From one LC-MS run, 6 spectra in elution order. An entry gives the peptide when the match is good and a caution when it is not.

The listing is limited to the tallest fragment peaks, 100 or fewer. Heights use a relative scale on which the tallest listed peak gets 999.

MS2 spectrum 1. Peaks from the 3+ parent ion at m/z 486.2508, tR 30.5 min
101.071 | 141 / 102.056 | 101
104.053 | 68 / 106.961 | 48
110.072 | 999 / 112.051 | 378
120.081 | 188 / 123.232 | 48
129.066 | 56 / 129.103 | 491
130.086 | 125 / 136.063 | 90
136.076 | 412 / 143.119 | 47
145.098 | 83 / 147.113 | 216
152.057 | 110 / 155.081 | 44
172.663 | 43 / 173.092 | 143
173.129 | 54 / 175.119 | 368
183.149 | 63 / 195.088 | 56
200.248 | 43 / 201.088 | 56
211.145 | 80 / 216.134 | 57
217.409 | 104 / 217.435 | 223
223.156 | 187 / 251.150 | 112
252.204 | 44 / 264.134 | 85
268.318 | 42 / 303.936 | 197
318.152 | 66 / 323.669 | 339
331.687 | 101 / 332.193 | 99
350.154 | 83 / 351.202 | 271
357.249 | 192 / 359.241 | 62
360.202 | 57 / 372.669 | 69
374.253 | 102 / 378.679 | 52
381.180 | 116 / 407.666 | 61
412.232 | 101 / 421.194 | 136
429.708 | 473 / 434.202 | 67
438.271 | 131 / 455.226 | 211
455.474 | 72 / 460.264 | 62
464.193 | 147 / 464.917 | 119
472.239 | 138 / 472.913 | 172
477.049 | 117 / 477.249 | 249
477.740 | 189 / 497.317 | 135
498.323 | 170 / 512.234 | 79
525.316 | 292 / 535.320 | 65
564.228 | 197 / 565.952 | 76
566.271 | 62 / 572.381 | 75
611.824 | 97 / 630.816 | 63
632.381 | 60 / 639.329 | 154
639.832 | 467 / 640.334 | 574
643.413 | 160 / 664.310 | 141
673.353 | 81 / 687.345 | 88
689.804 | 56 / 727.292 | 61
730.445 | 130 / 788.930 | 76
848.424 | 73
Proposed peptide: MREM[Oxidation]YSASKPLK
Match confidence: possible
Could also be: M[Oxidation]REMYSASKPLK, possible
Neutral mass: 1455.731 Da
Fragment assignments (best match): Imm-E (102.056); Imm-M (104.053); y1-H2O (129.103); y1-NH3 (130.086); b2-NH3^2 (136.063); Imm-Y (136.076); y1 (147.113); y3 (357.249); b6^2 (407.666); precursor-CH4SO^3 (464.917); b4 (564.228); y5 (572.381); y6 (643.413); b5 (727.292); y7 (730.445)

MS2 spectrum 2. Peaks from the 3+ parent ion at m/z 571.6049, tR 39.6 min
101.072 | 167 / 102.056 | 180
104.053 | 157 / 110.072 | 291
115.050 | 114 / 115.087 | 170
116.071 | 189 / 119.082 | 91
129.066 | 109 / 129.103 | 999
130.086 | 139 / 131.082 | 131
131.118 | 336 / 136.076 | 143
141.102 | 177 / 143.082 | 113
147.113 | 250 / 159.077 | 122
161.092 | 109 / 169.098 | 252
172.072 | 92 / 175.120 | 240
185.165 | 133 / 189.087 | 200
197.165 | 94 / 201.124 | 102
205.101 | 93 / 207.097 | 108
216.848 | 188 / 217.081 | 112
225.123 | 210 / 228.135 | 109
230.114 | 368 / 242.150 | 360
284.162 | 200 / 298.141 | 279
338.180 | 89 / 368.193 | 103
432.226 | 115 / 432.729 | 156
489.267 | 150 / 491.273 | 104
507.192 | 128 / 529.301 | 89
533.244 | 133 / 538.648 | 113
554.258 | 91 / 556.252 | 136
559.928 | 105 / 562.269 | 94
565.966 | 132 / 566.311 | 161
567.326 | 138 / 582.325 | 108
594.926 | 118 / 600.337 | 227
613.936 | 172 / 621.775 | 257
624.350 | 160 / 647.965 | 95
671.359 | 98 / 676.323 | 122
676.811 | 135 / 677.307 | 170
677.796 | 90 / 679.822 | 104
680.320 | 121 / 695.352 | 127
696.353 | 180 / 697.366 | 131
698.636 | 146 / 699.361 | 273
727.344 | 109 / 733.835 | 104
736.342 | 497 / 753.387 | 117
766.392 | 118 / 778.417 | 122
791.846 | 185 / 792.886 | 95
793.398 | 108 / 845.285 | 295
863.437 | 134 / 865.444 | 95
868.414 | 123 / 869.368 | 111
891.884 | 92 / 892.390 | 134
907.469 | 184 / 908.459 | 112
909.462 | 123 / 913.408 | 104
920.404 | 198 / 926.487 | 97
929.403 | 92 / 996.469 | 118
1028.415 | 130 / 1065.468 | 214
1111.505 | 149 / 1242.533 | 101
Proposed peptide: LQTQMDQDEGTKYR
Match confidence: confident
Could also be: none close
Molecular formula: C70H113N21O27S
Calculated mass: 1711.7835 Da
Neutral mass: 1711.793 Da
Fragment assignments: Imm-Q (101.072); Imm-E (102.056); Imm-M (104.053); Imm-Y (136.076); y1 (175.120); b2-NH3 (225.123); b2 (242.150); y4^2 (284.162); y2 (338.180); y6-H2O^2 (368.193); y9^2 (556.252); y4 (567.326); y10^2 (621.775); y5 (624.350); y11-H2O^2 (676.811); y11-H2O^2 M+1 (677.307); y12^2 (736.342); y6 (753.387); y13-NH3^2 (791.846); y7 (868.414); y8 (996.469); y9 (1111.505); y10 (1242.533)

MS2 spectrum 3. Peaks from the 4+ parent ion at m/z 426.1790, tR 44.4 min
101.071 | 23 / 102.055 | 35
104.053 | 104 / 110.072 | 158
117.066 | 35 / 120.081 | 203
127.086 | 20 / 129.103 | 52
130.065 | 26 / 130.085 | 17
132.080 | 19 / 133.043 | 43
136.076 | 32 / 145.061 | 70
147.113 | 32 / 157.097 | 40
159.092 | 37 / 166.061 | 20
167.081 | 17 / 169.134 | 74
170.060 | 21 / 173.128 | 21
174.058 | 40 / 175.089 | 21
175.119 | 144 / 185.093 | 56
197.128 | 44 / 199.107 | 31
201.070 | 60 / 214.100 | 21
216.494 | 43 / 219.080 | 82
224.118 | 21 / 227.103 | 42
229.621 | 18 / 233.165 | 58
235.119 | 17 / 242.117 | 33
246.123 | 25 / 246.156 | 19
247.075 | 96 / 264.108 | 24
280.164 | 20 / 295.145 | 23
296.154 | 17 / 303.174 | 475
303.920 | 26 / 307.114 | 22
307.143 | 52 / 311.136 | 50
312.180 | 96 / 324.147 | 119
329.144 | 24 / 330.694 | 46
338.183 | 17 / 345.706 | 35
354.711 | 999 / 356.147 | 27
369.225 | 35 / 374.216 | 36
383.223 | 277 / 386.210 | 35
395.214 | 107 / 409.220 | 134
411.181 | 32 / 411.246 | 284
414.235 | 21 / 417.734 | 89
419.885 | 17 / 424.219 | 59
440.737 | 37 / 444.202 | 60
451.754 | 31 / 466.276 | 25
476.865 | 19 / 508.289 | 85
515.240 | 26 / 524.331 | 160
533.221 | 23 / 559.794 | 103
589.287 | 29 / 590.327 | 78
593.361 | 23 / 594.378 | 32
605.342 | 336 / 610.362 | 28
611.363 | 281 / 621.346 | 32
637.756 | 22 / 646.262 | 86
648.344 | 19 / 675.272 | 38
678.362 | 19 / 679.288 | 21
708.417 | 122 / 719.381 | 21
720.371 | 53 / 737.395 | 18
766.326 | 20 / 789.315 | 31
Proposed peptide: SWHPEEFNC[Carbamidomethyl]AHC[Carbamidomethyl]K
Match confidence: probable
Could also be: none close
Molecular formula: C73H100N22O22S2
Calculated mass: 1700.6824 Da
Neutral mass: 1700.687 Da
Fragment assignments: Imm-E (102.055); Imm-H (110.072); Imm-F (120.081); y1-H2O (129.103); y1-NH3 (130.085); Imm-C(cam) (133.043); y1 (147.113); Imm-W (159.092); a2 (246.123); y2 (307.143); b3 (411.181); y3 (444.202); y11^3 (476.865); y4 (515.240); y8^2 (533.221); y10-NH3^2 (637.756); y10^2 (646.262); y5 (675.272); b6 (766.326); y6 (789.315)
Probably mixed in: MDPVAYR (2+, m/z 426.21): y1 (175.119); b2 (247.075); y2 (338.183); y3 (409.220); y4 (508.289); y5 (605.342); y6 (720.371)

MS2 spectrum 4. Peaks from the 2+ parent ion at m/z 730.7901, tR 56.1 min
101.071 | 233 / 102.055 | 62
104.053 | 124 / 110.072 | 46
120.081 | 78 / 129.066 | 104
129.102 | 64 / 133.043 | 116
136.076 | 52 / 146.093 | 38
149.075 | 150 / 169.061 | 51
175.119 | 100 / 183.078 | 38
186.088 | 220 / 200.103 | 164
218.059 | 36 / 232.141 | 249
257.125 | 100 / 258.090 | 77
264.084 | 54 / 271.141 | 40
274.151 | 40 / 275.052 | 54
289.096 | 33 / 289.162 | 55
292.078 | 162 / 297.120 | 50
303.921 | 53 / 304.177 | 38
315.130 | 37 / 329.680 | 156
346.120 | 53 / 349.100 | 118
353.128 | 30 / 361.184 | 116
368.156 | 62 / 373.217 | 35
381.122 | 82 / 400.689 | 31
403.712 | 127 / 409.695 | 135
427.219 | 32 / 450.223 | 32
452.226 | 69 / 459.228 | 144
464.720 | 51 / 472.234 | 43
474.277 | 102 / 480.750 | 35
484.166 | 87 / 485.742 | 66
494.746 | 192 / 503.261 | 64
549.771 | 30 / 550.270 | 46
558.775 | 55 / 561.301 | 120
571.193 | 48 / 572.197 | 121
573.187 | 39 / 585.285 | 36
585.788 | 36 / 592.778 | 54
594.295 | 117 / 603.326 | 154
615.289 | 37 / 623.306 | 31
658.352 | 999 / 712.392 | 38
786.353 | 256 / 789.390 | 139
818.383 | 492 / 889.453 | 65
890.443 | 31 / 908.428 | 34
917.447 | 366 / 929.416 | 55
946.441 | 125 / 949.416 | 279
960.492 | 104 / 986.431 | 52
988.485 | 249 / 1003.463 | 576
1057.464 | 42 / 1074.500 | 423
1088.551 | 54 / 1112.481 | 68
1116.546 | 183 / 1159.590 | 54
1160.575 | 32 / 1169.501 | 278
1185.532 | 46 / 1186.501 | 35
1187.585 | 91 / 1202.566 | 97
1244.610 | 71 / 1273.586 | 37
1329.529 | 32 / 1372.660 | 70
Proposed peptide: MC[Carbamidomethyl]GYYGNYYGGR
Match confidence: confident
Could also be: none close
Molecular formula: C64H85N17O19S2
Calculated mass: 1459.5649 Da
Neutral mass: 1459.566 Da
Fragment assignments: Imm-M (104.053); Imm-C(cam) (133.043); Imm-Y (136.076); y1 (175.119); y2 (232.141); a2 (264.084); y3 (289.162); b2 (292.078); b3 (349.100); y4 (452.226); y5 (615.289); y7 (786.353); y8 (949.416); y9 (1112.481); y10 (1169.501); y11 (1329.529)
Probably mixed in: FRGLEEGQAQAGQC[Carbamidomethyl]PSLEGR (3+, m/z 730.69): b2 (304.177); y3 (361.184); y5 (561.301); b5 (603.326); y6 (658.352); b7 (789.390); y7 (818.383); b8 (917.447); y8 (946.441); b9 (988.485); y9 (1003.463); y10 (1074.500); b10 (1116.546); b11 (1187.585); y11 (1202.566); b12 (1244.610); b13 (1372.660)

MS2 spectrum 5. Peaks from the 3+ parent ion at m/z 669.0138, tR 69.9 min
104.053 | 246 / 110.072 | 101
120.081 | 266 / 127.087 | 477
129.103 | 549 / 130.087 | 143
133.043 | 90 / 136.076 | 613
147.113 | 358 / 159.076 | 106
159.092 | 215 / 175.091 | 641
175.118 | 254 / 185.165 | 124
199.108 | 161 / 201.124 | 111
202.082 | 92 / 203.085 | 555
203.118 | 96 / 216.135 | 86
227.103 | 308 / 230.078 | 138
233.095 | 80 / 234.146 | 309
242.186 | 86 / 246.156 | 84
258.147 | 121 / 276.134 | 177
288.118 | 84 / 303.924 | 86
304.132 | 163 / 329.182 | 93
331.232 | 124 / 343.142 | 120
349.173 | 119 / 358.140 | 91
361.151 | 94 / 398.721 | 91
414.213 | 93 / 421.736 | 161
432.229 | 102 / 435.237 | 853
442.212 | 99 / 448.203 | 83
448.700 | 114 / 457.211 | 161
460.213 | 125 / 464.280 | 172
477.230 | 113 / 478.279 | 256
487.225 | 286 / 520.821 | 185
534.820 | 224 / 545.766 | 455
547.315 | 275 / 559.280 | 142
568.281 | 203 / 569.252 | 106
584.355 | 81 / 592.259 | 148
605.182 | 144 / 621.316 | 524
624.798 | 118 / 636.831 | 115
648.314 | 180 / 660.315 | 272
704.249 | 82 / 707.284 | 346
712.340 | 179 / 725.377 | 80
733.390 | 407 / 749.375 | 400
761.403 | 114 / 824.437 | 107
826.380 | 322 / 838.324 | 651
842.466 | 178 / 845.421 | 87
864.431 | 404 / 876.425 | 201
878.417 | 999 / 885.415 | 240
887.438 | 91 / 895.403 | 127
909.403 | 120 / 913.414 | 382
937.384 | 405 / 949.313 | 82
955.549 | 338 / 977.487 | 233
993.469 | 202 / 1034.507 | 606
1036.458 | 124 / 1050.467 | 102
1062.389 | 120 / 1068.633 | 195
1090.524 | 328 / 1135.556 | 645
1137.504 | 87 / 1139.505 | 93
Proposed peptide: TIEELAGKLEFENELNR
Match confidence: possible
Could also be: IKKLEDDILVMDDQNSK as its M+1 isotope, unlikely
Neutral mass: 2004.020 Da
Fragment assignments (best match): Imm-F (120.081); y1 (175.118); b8^2 (421.736); b9^2 (478.279); b8 (842.466); y15-NH3^2 (887.438); b9 (955.549)
Probably mixed in: DNTRPGANSPEMWSEAIK (3+, m/z 668.31): y1 (147.113); b2 (230.078); y3 (331.232); b4 (487.225); b7 (712.340); y6 (733.390); b8 (826.380); y7 (864.431); b9 (913.414); y8 (993.469); y9 (1090.524); b11 (1139.505)

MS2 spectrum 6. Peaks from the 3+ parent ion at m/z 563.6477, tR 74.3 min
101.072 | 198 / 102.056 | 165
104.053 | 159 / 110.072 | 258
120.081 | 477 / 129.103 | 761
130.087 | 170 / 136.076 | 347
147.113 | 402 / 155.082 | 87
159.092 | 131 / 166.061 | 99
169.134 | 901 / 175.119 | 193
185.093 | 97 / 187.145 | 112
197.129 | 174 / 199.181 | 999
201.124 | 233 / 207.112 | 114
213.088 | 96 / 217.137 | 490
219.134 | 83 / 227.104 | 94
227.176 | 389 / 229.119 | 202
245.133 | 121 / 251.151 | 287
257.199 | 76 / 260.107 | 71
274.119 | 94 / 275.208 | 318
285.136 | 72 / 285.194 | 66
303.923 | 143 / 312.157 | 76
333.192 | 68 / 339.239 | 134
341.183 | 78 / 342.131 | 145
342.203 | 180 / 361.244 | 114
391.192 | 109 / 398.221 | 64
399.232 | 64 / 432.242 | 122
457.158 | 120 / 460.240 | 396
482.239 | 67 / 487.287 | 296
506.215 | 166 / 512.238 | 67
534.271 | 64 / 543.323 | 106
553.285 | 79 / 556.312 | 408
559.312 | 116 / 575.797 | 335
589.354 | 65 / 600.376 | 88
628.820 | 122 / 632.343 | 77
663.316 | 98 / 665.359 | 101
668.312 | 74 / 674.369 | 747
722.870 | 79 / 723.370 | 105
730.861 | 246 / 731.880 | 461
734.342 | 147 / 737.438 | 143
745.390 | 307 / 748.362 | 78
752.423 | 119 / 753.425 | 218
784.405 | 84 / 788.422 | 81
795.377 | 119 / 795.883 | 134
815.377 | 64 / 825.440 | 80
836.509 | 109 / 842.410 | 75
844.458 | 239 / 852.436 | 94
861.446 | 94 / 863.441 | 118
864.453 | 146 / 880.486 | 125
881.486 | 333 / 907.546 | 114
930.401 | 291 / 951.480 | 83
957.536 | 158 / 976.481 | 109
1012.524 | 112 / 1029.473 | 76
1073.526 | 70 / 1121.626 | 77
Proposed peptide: LLDPEDVAVHLPDKK
Match confidence: confident
Could also be: none close
Molecular formula: C76H125N19O24
Calculated mass: 1687.9145 Da
Neutral mass: 1687.921 Da
Fragment assignments: Imm-E (102.056); Imm-H (110.072); y1-H2O (129.103); y1-NH3 (130.087); y1 (147.113); a2 (199.181); b2 (227.176); y2-H2O (257.199); y2 (275.208); internal PDK (341.183); internal DPE (342.131); b3 (342.203); internal DPED (457.158); y4 (487.287); internal PEDVA (512.238); y5 (600.376); y12-H2O^2 (665.359); y12^2 (674.369); y13-H2O^2 (722.870); y13-NH3^2 (723.370); y13^2 (731.880); y6 (737.438); y14^2 (788.422); y7 (836.509); y8 (907.546); y10 (1121.626)

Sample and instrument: The sample comes from Mus musculus. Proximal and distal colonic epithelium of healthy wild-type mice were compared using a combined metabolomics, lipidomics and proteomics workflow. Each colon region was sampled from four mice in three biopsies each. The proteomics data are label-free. Conditions of this sample: genotype: wild type; health: healthy. The proteins were cleaved with trypsin. Spectra from Q Exactive HF-X, fragmentation method HCD.